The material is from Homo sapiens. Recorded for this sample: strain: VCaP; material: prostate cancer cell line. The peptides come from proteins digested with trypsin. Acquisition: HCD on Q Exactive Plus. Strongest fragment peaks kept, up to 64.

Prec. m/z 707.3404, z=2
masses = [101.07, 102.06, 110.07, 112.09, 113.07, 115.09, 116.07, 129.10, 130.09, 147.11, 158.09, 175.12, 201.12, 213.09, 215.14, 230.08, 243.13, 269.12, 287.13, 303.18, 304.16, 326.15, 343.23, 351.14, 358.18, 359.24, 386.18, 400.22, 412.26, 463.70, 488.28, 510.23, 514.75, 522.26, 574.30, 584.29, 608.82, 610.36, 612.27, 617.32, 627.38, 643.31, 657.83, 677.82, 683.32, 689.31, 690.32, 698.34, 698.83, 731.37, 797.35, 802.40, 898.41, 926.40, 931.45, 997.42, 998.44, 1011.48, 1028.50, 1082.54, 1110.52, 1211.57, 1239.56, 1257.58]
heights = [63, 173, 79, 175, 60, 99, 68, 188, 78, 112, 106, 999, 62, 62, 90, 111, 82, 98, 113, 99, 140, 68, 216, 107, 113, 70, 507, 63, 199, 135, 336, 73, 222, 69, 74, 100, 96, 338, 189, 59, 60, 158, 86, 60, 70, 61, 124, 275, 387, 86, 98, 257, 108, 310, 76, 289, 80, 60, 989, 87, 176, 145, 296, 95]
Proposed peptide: (+27.99)-NSRPEANEALER, probability 85%
Mods: formylation on the N-terminus; Elemental formula: C56H92N20O23; Calculated monoisotopic mass: 1412.6644 Da; Mass error: +1.3 ppm; Intensity explained: 65%; Organism: Homo sapiens
Fragment annotation:
imm E 102.06
imm R-NH3 112.09
y1-NH3 158.09
y1 175.12
internal-LE-CO 215.14
b2 230.08
internal-LE 243.13
y2-NH3 287.13
y2 304.16
a3 358.18
b3 386.18
y3-NH3 400.22
b8(2+) 463.70
y4 488.28
y9(2+) 514.75
y10-NH3(2+) 584.29
b5 612.27
y5 617.32
prec-H2O(2+) 698.34
prec-NH3(2+) 698.83
y6 731.37
b7 797.35
y7 802.40
b8 926.40
y8 931.45
y9-NH3 1011.48
y9 1028.50
b10 1110.52
a11 1211.57
b11 1239.56